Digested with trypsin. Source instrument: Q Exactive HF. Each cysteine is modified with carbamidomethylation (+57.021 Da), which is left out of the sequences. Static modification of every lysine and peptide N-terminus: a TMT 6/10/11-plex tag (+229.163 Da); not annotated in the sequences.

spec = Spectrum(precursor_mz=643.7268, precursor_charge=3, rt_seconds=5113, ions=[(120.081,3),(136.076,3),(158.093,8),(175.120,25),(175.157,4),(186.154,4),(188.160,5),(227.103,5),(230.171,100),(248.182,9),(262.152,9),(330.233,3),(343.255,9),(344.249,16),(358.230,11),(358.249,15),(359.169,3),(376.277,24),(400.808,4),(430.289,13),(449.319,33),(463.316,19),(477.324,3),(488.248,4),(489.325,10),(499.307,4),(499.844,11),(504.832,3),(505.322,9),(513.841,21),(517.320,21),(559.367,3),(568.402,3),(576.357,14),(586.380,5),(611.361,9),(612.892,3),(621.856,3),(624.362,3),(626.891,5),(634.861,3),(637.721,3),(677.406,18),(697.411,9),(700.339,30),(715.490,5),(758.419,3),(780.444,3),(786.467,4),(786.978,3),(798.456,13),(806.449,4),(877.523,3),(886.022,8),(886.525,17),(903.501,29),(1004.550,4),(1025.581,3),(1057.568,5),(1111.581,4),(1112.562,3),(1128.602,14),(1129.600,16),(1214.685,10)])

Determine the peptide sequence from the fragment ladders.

Precursor neutral mass is 1928.159 Da (m/z 643.7268, charge state 3+).

Start at 19.018 (water plus a proton) and follow the y series from the C-terminus:
y1 376.277: +357.259 = K(+229.16)
y2 505.322: +129.045 = E
y3 576.357: +71.035 = A
y4 677.406: +101.049 = T
y5 806.449: +129.043 = E
y6 903.501: +97.052 = P
y7 1004.550: +101.049 = T
y9 1214.685: +210.135 = perhaps L/I + P (order unknown)
MH+ exceeds the last y ion by 714.48, corresponding to perhaps K(+229.16) + Q, after taking off the terminal +229.16 (order unknown)

Start at 1.007 (a proton) and follow the b series from the N-terminus:
b1 358.230: +357.223 = Q with the terminal +229.16
b2 715.490: +357.260 = K(+229.16)

From these steps alone: QK[gap 210.135]TPETAEK.

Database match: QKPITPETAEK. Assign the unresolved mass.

PI weighs 210.137, for the gap of 210.135.
Its calculated mass is 1928.155 Da, and the precursor gives 1928.159.

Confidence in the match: 0.99
Marked peaks: cleaved tag (230.171), a1+ (330.233), b1+ (358.230), b2++ (358.249), y1+ (376.277), b4++ (463.316), b5-H2O++ (504.832), y2+ (505.322), b5++ (513.841), internal KPI (568.402), y3+ (576.357), b7++ (626.891), precursor-H2O+++ (637.721), y4+ (677.406), b2+ (715.490), y5+ (806.449), y6+ (903.501), y7+ (1004.550), y9+ (1214.685)